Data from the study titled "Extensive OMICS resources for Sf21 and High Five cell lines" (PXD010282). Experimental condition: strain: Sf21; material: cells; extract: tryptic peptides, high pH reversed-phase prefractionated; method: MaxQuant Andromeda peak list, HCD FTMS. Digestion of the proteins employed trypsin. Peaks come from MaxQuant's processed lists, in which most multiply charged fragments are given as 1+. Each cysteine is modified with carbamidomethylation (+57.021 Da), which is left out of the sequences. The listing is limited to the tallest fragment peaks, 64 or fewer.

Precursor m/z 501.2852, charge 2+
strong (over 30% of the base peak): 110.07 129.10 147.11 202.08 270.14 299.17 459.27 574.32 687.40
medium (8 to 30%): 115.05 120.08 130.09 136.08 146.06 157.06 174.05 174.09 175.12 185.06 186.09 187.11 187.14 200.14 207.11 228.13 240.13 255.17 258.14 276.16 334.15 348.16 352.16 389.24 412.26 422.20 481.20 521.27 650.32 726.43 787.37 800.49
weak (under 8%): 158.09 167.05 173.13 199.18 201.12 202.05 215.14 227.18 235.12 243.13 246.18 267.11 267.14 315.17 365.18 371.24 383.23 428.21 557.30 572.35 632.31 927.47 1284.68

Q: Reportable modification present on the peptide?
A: No reportable modification.

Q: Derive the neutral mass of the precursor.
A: The calculation (m/z − 1.00728) × 2 returns 1000.556 Da.

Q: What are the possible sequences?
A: SNILNALEK
Probability: 99%

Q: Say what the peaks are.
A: 129.10 is y1-H2O, 130.09 is y1-NH3, 147.11 is y1, 174.09 is a2, 185.06 is b2-NH3, 202.08 is b2, 258.14 is y2-H2O, 276.16 is y2, 299.17 is int(LNA), 315.17 is b3, 389.24 is y3, 412.26 is int(ILNA), 428.21 is int(NALE), 557.30 is y5-NH3, 574.32 is y5, 687.40 is y6, 800.49 is y7

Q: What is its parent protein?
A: Translation initiation factor eIF2B subunit gamma (LOC118261927, A0A2H1V500, Spodoptera frugiperda), residues 65 to 73; it is shared, with other genes numbering 1.

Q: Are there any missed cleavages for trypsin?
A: The peptide contains none.